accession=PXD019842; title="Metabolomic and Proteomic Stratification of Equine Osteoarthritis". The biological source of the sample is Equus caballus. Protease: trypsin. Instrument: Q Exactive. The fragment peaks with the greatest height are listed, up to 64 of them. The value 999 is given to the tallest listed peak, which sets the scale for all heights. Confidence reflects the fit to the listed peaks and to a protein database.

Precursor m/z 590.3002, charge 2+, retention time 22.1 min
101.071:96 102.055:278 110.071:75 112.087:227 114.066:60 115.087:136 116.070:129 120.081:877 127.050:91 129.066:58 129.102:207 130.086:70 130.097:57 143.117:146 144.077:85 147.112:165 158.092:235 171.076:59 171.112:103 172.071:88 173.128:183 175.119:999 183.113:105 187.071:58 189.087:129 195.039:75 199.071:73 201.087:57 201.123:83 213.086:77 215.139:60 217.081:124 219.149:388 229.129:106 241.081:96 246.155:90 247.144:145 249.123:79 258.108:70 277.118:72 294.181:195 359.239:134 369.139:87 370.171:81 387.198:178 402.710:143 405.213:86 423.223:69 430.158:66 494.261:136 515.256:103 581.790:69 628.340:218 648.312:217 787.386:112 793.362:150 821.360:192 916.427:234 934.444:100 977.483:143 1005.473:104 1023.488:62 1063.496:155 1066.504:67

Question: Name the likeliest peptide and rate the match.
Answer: VFERC(+57.02)ELAR (very high, 99%)

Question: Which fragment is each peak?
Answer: 102.055 [immonium E]; 112.087 [immonium R-NH3]; 120.081 [immonium F]; 158.092 [y1-NH3]; 175.119 [y1]; 219.149 [a2]; 229.129 [y2-NH3]; 246.155 [y2]; 247.144 [b2]; 249.123 [int(FE-CO)]; 277.118 [int(FE)]; 359.239 [y3]; 402.710 [y6++]; 515.256 [b4-NH3]; 581.790 [p-NH3++]; 648.312 [y5]; 787.386 [y6-NH3]; 793.362 [a6]; 821.360 [b6]; 916.427 [b7-H2O]; 934.444 [b7]; 977.483 [a8]; 1005.473 [b8]; 1063.496 [y8-NH3]

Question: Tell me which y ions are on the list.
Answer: y1, y2, y3, y5 and y6.

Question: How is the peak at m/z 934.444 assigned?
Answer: That peak, m/z 934.444, is b7: the first 7 residues (VFERCEL), charge 1+.